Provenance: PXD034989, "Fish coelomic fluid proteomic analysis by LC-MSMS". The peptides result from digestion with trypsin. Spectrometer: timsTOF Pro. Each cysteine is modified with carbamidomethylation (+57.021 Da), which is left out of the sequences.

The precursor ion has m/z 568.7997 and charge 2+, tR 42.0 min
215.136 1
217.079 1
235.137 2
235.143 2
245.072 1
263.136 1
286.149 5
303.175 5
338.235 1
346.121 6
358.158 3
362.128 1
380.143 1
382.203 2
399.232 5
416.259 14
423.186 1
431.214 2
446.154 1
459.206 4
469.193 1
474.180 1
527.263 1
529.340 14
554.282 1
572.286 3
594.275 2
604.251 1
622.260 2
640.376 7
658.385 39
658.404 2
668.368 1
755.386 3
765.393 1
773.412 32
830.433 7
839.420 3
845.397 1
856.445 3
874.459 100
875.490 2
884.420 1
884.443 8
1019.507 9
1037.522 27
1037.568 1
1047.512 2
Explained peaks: y(2) = 303.18; y(3) = 416.26; y(4) = 529.34; y(5) = 658.39; y(6) = 773.41; y(7) = 874.46; y(8) = 1037.52; b(2) = 263.14; y(2)-NH3 = 286.15; y(3)-NH3 = 399.23; y(5)-H2O = 640.38; y(7)-H2O = 856.45; y(8)-H2O = 1019.51; a(2) = 235.14; int TD = 217.08; int TDE = 346.12; int DEL = 358.16; int YTD = 380.14; int TDEL = 459.21
Putative peptide: VYTDELLQR - very high
Calculated mass: 1135.5873 Da | Precursor mass error: -2.2 ppm | Intensity explained: 83% | Cleavages seen: 7 of 8 | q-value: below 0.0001 | Source protein: Complement C3-like (LOC113065133, A0A6P6M5W1) | Position in protein: 682-690 | Observed mass: 1135.585 Da | Order not fixed by the main ion series: Q8-R9